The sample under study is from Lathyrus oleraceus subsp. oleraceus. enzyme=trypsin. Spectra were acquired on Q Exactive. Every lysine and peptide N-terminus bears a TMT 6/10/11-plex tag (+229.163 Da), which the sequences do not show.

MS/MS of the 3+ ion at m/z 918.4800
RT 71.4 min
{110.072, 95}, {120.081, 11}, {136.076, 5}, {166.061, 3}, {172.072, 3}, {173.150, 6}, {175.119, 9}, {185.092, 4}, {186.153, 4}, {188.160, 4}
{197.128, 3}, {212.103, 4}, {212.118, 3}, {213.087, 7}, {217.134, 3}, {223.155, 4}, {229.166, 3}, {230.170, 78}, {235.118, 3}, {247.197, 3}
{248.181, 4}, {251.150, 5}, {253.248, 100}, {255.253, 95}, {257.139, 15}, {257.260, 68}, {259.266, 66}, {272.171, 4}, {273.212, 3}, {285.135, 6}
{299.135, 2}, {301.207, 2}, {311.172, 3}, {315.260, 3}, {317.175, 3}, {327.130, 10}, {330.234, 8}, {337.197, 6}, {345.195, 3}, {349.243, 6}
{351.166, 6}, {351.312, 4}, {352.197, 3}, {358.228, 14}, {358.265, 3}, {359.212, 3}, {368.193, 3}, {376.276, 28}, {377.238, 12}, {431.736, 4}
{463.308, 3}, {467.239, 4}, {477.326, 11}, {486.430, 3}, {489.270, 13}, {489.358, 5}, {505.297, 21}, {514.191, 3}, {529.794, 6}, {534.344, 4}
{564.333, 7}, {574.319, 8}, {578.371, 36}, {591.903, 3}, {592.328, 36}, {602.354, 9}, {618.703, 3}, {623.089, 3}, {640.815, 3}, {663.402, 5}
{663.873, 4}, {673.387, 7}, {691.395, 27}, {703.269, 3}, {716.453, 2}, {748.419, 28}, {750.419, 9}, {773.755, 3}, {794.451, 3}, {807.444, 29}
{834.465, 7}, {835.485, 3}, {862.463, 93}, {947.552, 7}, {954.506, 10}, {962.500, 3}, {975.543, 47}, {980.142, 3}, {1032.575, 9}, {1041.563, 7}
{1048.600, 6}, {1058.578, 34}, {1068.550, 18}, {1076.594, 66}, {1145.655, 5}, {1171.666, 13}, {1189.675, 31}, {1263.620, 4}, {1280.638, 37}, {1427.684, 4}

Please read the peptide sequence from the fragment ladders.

The neutral mass is 2752.418 Da for the 3+ precursor at m/z 918.4800.

y ladder, starting at 19.018 for water plus a proton, read from the C-terminus:
y1 376.276: +357.258 = K(+229.16)
y2 477.326: +101.050 = T
y3 578.371: +101.045 = T
y5 750.419: +172.048 = maybe D + G; order not shown
y6 807.444: +57.025 = G
y7 954.506: +147.062 = F
y8 1068.550: +114.044 = N
y10 1280.638: +212.088 = maybe D + P; order not shown
MH+ minus the last y ion: 1472.79 = an open gap

Starting from a proton (1.007), the b series reads from the N-terminus:
b1 377.238: +376.231 = F with the terminal +229.16
b2 505.297: +128.059 = Q
b3 592.328: +87.031 = S
b4 691.395: +99.067 = V
b5 748.419: +57.024 = G
b6 862.463: +114.044 = N
b7 975.543: +113.080 = L/I
b8 1076.594: +101.051 = T
b9 1189.675: +113.081 = L/I

Between the cleavages of b 1189.675 and y 1280.638, by the precursor mass: 284.12 = maybe F + H; order not shown

Together the steps give FQSVGNLTL<284.12><212.088>NFG<172.048>TTK, with each open stretch written as its mass. L is written for L/I.

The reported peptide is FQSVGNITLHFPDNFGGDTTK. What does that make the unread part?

284.12 = HF (calculated 284.127)
212.088 = PD (calculated 212.080)
172.048 = GD (calculated 172.048)
The peptide's calculated mass is 2752.423 Da.

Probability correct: 0.99
Annotated peaks: {"imm H": 110.072, "b6": 862.463, "tag ion": 230.170, "b8": 1076.594, "b7": 975.543, "y10": 1280.638, "b3": 592.328, "y3": 578.371, "b8-H2O": 1058.578, "b9": 1189.675, "y6": 807.444, "y1": 376.276, "b5": 748.419, "b4": 691.395, "b2": 505.297, "y8": 1068.550, "internal-HF-CO": 257.139, "b9-H2O": 1171.666, "b1": 377.238, "imm F": 120.081, "y2": 477.326, "y7": 954.506, "internal-PDN": 327.130, "y5": 750.419, "b3-H2O": 574.319, "a7": 947.552, "a6": 834.465, "a3": 564.333, "internal-PD": 213.087, "b4-H2O": 673.387, "a8": 1048.600, "a1": 349.243, "internal-HF": 285.135, "internal-LH": 251.150, "a4": 663.402, "internal-LH-CO": 223.155, "internal-PD-CO": 185.092, "y11": 1427.684, "b10 2+": 663.873, "internal-TLH": 352.197, "internal-GN": 172.072, "y10 2+": 640.815, "y1-H2O": 358.265}